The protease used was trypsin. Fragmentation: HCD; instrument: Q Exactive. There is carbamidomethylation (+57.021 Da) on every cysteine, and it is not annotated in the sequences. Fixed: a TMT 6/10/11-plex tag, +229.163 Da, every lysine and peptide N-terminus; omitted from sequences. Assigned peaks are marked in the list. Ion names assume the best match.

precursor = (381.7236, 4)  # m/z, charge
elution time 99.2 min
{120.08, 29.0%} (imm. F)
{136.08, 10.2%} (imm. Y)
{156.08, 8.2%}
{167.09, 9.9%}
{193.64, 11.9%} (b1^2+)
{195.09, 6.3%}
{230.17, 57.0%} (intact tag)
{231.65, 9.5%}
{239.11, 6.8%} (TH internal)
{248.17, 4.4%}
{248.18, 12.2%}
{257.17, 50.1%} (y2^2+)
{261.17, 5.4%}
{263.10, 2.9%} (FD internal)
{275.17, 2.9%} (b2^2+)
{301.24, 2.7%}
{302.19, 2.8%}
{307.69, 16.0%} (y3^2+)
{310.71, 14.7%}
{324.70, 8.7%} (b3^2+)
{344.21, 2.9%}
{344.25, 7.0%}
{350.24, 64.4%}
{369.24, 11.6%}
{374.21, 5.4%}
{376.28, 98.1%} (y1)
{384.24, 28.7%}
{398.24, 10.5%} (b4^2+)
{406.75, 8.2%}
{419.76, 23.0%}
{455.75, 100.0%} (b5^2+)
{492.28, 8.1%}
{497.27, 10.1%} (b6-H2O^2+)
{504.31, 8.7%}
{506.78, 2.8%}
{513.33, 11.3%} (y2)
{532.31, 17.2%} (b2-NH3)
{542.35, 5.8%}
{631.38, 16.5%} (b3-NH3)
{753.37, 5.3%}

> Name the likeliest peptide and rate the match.
  RYVFDTHK - confident, 99%

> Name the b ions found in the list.
b1, b2, b3, b4 and b5.

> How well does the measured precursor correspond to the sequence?
Calculated m/z: 381.7238; error: -0.6 ppm.